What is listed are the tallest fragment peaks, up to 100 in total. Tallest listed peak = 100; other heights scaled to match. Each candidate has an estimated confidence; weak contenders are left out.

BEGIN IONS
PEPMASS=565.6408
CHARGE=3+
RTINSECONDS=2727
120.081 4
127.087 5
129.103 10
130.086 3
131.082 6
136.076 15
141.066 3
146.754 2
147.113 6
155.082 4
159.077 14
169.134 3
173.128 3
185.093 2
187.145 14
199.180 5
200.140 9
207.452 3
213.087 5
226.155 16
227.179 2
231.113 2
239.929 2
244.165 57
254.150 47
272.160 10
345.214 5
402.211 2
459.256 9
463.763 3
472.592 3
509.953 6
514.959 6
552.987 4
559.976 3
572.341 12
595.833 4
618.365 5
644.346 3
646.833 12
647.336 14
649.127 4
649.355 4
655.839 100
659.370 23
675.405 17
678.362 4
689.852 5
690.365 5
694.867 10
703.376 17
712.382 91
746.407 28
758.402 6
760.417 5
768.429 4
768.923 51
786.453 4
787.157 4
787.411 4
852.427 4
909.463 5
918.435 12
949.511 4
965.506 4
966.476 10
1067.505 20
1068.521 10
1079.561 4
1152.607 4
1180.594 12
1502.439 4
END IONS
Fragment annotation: 129.103 -> y1-H2O | 130.086 -> y1-NH3 | 131.082 -> a2 | 136.076 -> immonium Y | 141.066 -> b2-H2O | 147.113 -> y1 | 159.077 -> b2 | 226.155 -> y2-H2O | 244.165 -> y2 | 254.150 -> b3-H2O | 272.160 -> b3 | 345.214 -> y3 | 402.211 -> GRTS internal | 459.256 -> y4 | 572.341 -> y5 | 646.833 -> y12-H2O^2 | 647.336 -> y12-H2O^2 M+1 | 655.839 -> y12^2 | 659.370 -> y6 | 703.376 -> y13-H2O^2 | 712.382 -> y13^2 | 746.407 -> y7 | 760.417 -> y14-NH3^2 | 768.429 -> b8-H2O | 768.923 -> y14^2 | 786.453 -> b8 | 909.463 -> y8 | 949.511 -> b9
ID: GTLLGRTSYSSINTPK
Chance of being right: 99%
Molecular formula: C73H123N21O25
Error: +0.4 ppm
Protein: Serine-rich coiled-coil domain-containing protein 2 (CCSER2, Q9H7U1)
Order not fixed by the main ion series: G1-T2, G5-S8

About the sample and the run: The material is from Homo sapiens. Conditions of this sample: strain: U2OS; extract: His10-SUMO-2 conjugate purification (denaturing). Protease for the digest: trypsin. Fragmentation was carried out by HCD.